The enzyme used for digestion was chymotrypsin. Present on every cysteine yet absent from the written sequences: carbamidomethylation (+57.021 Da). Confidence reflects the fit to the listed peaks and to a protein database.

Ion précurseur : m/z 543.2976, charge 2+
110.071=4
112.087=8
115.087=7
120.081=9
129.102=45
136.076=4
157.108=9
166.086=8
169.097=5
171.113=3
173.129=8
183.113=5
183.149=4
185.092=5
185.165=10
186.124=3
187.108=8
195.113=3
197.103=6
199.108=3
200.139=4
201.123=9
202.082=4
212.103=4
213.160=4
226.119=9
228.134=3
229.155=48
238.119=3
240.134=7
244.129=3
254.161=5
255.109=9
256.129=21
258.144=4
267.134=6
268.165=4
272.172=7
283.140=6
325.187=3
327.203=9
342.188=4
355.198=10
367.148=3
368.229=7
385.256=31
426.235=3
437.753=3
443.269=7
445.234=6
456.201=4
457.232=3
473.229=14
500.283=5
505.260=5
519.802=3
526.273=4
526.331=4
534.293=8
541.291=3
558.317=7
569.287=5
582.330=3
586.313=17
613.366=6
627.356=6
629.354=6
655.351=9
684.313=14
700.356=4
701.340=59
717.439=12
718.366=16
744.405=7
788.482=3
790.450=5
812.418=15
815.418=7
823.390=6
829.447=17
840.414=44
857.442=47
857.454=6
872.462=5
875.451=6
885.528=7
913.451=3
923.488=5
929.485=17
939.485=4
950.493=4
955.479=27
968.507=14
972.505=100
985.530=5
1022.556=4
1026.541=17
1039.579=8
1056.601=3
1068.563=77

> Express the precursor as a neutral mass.
M = (m/z − 1.00728) × 2 = 1084.581 Da.

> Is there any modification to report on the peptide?
No, none.

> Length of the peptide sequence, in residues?
The peptide has 9 residues.

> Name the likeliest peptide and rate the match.
RGQMIDRPL
Match probability: 0.99

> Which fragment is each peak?
229.155 y2, 385.256 y3, 500.283 y4, 613.366 y5, 744.405 y6, 872.462 y7, 929.485 y8, 342.188 b3, 473.229 b4, 586.313 b5, 701.340 b6, 857.442 b7, 368.229 y3-NH3, 197.103 b2-NH3, 456.201 b4-NH3, 569.287 b5-NH3, 684.313 b6-NH3, 840.414 b7-NH3, 445.234 a4, 558.317 a5, 829.447 a7, 534.293 precursor-H2O++, 112.087 imm. R-NH3